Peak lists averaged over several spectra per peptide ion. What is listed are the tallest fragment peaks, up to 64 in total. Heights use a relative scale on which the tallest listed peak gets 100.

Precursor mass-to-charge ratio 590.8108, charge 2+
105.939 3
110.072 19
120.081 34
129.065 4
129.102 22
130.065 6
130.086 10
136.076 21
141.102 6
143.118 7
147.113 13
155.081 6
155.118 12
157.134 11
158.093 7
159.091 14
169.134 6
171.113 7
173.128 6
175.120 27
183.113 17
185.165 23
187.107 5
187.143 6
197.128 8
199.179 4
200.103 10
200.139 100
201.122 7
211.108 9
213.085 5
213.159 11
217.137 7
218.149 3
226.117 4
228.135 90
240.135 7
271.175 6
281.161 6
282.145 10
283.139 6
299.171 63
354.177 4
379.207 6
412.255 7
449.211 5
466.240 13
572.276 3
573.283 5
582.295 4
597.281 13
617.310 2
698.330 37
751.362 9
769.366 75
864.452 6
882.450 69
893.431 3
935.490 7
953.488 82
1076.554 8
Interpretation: NLALATMSGFR (secure)
Share of listed intensity explained: 67%
Stretches of unproven order: N1-L2, G9-F10
Interpreted peaks:
a2 200.139
b2 228.135
y9 953.488
y7 769.366
y8 882.450
b3 299.171
y6 698.330
imm F 120.081
y1 175.120
y5 597.281
y4 466.240
b3-NH3 282.145
y7-H2O 751.362
b2-NH3 211.108
y1-NH3 158.093
b4 412.255
a3 271.175
y3 379.207
b3-H2O 281.161
y4-NH3 449.211
precursor-NH3^2 582.295

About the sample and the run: The sample was taken from Escherichia coli. Acquired with HCD fragmentation.